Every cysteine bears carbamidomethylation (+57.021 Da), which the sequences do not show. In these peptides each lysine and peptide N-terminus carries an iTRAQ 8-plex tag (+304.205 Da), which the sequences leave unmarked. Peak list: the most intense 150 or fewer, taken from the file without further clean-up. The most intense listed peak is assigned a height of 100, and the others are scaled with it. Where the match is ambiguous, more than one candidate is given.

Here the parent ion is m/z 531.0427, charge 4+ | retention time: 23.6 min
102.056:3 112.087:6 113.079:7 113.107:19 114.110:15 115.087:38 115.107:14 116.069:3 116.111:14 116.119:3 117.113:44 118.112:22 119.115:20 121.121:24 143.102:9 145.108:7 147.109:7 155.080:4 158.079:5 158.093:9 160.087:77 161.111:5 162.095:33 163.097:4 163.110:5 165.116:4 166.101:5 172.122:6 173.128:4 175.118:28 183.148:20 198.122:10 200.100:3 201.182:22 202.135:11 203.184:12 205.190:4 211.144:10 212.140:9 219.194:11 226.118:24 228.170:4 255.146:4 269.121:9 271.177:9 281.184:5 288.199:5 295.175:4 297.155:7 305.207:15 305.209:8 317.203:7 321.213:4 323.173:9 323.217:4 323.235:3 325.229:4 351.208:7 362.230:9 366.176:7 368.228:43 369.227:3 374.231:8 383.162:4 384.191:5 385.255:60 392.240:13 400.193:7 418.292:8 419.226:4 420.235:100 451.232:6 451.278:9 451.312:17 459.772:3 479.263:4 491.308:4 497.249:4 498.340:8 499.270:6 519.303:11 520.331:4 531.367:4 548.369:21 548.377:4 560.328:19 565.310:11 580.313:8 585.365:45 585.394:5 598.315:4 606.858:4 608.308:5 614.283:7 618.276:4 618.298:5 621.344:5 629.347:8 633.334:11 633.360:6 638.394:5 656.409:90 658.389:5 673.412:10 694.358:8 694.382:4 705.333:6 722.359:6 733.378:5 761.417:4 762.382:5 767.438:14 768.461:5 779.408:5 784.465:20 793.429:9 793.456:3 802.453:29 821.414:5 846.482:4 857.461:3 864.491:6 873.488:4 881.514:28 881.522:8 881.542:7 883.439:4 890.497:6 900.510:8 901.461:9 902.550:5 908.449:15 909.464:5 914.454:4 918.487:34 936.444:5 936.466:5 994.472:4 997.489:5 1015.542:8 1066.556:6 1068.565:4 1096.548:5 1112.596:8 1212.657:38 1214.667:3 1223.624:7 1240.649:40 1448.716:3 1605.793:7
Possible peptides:
* DVNERPPQPQASIPLR (confidence 0.99)
Elemental formula: C85[13C]7H153N28[15N]O28 | Error: -10.7 ppm | Share of listed intensity explained: 54% | Organism: Mus musculus | Observed mass: 2120.142 Da
Ion assignments:
- 102.056: immonium E
- 112.087: immonium R-NH3
- 113.107: reporter ion
- 114.110: reporter ion
- 115.107: reporter ion
- 116.111: reporter ion
- 116.119: reporter ion
- 117.113: reporter ion
- 118.112: reporter ion
- 119.115: reporter ion
- 121.121: reporter ion
- 158.093: y1-NH3
- 175.118: y1
- 183.148: internal-IP-CO
- 198.122: internal-PQ-CO
- 200.100: internal-QA
- 211.144: internal-IP
- 226.118: internal-PQ
- 271.177: y2-NH3
- 288.199: y2
- 297.155: internal-PQA
- 305.209: intact tag
- 368.228: y3-NH3
- 385.255: y3
- 392.240: a1
- 400.193: internal-NER
- 420.235: b1
- 451.232: b5-NH3²⁺
- 491.308: a2
- 498.340: y4
- 499.270: b6-H2O²⁺
- 519.303: b2
- 585.365: y5
- 633.360: b3
- 638.394: y6-H2O
- 656.409: y6
- 733.378: b10²⁺
- 762.382: b4
- 767.438: y7-NH3
- 784.465: y7
- 793.429: y14-NH3²⁺
- 864.491: y8-NH3
- 881.522: y8
- 890.497: a5
- 901.461: b5-NH3
- 918.487: b5
- 1015.542: b6
- 1112.596: b7
- 1212.657: a8
- 1223.624: b8-NH3
- 1240.649: b8
- 1448.716: b10-NH3
- 1605.793: b12-H2O

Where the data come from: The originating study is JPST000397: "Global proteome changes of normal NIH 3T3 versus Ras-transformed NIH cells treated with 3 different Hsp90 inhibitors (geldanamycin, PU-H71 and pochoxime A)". The sample material stems from Mus musculus. The proteins had been digested by trypsin. The experiment used TripleTOF 5600 as its mass spectrometer.